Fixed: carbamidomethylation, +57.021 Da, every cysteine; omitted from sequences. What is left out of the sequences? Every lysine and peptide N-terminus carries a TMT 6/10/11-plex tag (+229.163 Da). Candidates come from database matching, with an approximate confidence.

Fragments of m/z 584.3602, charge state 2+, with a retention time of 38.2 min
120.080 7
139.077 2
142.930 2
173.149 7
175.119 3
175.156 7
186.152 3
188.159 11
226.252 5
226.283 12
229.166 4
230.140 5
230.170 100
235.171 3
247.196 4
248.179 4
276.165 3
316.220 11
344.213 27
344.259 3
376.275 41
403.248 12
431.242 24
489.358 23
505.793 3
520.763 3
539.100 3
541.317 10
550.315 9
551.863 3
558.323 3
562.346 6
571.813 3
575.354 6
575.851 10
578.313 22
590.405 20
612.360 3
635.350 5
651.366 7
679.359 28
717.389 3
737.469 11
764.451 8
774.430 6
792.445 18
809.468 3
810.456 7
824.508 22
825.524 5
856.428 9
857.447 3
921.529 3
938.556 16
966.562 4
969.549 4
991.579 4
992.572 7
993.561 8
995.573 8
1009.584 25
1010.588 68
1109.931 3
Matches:
#1 GGSFITK, probability 45%
#2 GGSFTIK, probability 30%
Measured neutral mass: 1166.706 Da
Fragment annotation for the first candidate:
ion	m/z
immonium F	120.080
intact tag	230.170
a2	316.220
b2	344.213
y1	376.275
a3	403.248
b3	431.242
a4	550.315
parent-H2O++	575.354
parent-NH3++	575.851
b4	578.313
y3	590.405
y4	737.469
a6	764.451
b6-H2O	774.430
b6	792.445
y5	824.508

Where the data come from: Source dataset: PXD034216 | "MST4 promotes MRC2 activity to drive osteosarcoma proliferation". The sample material stems from Homo sapiens. Recorded for this sample: strain: SaOS-2; material: osteosarcoma cells; tmt mix: MST4 overexpression and empty vector control, three replicates each. Proteins were proteolysed with trypsin. Fragmentation by HCD; spectra measured on Orbitrap Fusion.